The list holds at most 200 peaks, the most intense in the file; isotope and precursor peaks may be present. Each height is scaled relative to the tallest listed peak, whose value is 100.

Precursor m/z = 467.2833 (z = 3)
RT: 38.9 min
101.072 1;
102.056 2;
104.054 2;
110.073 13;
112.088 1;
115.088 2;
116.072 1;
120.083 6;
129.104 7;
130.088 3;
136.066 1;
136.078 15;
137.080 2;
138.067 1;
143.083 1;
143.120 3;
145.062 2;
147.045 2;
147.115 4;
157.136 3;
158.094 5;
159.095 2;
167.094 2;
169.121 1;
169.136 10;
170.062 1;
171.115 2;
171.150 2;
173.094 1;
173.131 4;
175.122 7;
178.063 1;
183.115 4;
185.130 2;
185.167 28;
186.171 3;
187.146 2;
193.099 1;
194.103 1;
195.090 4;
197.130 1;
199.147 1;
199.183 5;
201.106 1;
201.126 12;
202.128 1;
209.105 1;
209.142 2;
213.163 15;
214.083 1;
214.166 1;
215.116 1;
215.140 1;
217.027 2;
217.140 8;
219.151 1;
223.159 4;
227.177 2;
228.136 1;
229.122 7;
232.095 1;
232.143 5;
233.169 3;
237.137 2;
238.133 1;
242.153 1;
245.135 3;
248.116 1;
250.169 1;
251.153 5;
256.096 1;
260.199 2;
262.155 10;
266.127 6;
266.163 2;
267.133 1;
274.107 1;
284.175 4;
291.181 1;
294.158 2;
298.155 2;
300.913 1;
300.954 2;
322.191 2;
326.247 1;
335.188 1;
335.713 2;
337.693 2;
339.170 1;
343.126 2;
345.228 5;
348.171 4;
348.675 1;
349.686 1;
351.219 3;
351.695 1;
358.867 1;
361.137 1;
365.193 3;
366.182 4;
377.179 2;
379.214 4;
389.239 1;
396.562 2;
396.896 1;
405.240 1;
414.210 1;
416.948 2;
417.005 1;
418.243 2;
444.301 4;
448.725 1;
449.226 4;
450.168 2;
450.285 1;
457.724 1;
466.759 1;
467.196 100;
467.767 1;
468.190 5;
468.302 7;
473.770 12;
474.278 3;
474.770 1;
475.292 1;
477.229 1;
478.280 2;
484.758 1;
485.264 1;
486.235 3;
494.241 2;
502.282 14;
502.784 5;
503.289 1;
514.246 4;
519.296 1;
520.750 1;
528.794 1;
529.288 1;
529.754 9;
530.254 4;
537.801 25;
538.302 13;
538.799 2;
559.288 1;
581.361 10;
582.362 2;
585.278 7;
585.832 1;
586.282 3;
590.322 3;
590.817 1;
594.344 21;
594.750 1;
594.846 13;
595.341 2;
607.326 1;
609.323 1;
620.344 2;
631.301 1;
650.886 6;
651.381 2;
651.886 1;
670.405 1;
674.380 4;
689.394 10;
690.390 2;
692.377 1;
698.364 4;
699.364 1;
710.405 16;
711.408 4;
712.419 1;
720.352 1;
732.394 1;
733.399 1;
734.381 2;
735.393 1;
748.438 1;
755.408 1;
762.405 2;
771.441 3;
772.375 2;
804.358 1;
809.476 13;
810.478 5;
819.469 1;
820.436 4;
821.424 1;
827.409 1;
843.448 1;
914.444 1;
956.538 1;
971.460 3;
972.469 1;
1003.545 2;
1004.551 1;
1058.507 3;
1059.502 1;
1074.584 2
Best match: VLIAGHVEHVIGR
Match confidence: 0.99
Chemical formula: C63H106N20O16; Precursor mass error: +13.2 ppm; Explained intensity: 42%; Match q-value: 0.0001; Measured neutral mass: 1398.828 Da
What each peak is:
* 102.056 = Imm-E
* 110.073 = Imm-H
* 112.088 = Imm-R-NH3
* 143.120 = internal-IG-CO
* 157.136 = internal-IA-CO
* 158.094 = y1-NH3+
* 167.094 = internal-GH-CO
* 171.115 = internal-IG
* 175.122 = y1+
* 185.130 = internal-IA
* 185.167 = a2+
* 186.171 = a2+ iso1
* 195.090 = internal-GH
* 199.183 = internal-LI-CO
* 209.142 = internal-HV-CO
* 213.163 = b2+
* 214.166 = b2+ iso1
* 215.116 = y2-NH3+
* 227.177 = internal-LI
* 232.143 = y2+
* 237.137 = internal-HV
* 242.153 = internal-IAG
* 266.127 = internal-AGH
* 267.133 = internal-AGH iso1
* 291.181 = y5++
* 294.158 = internal-GHV
* 326.247 = b3+
* 345.228 = y3+
* 348.171 = internal-HVE-H2O
* 358.867 = y10+++
* 366.182 = internal-HVE
* 379.214 = internal-IAGH
* 396.562 = y11+++
* 396.896 = y11+++ iso1
* 405.240 = y7++
* 444.301 = y4+
* 473.770 = y8++
* 502.282 = y9++
* 502.784 = y9++ iso1
* 503.289 = y9++ iso2
* 528.794 = y10-H2O++
* 529.288 = y10-NH3++
* 537.801 = y10++
* 538.302 = y10++ iso1
* 538.799 = y10++ iso2
* 581.361 = y5+
* 582.362 = y5+ iso1
* 585.832 = y11-NH3++
* 594.344 = y11++
* 594.846 = y11++ iso1
* 650.886 = y12++
* 710.405 = y6+
* 711.408 = y6+ iso1
* 809.476 = y7+
* 810.478 = y7+ iso1
* 956.538 = b9+
Probable co-eluting peptide: LDISGSELAHDSR [z=3] - b2+ 229.122, y2+ 262.155, y4+ 514.246, y5+ 585.278, y6+ 698.364, y7+ 827.409, y8+ 914.444, y10+ 1058.507

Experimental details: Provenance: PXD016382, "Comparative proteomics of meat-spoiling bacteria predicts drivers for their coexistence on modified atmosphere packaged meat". Experimental condition: material: bacterial cells; medium: meat simulation medium; time: exponential growth phase. Digestion of the proteins employed trypsin. Acquisition: HCD on Q Exactive HF-X.